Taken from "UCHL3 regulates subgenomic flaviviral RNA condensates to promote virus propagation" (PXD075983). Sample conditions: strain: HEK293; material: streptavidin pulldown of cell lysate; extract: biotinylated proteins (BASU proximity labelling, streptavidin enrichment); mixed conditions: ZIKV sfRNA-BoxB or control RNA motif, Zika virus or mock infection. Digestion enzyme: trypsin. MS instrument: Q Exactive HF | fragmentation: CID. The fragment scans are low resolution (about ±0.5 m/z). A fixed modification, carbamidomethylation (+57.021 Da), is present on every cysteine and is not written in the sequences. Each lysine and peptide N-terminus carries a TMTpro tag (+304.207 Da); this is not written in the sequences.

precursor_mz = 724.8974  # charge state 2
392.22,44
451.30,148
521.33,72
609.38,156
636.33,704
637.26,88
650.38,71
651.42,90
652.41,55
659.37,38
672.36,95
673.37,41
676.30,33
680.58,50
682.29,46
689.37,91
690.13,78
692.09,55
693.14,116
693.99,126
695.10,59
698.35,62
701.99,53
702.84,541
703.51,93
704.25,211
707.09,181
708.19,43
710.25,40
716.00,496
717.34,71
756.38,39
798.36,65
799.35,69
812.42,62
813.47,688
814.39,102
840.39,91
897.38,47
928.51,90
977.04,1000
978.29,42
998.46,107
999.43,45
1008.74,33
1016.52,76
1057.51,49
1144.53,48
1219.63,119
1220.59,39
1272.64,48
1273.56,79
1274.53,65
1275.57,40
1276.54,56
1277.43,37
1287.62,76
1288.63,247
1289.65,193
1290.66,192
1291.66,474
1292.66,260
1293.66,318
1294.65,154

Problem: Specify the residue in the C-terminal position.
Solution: Lysine, i.e. K.

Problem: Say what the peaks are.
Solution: {"y1 +K": 451.30, "y3 +GT": 609.38, "y4 +F": 756.38, "y5 +G": 813.47, "y6 +D": 928.51, "y7 +E": 1057.51, "b1 +S": 392.22, "b2 +E": 521.33, "b3 +D": 636.33, "b5 +GF": 840.39, "b6 +G": 897.38, "b7 +T": 998.46, "a5": 812.42, "precursor-H2O++": 716.00, "b3 13C": 637.26, "y5 13C": 814.39, "b7 13C": 999.43}

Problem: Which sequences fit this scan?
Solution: SEDGFGTK
Match probability: 0.99
Close rivals: none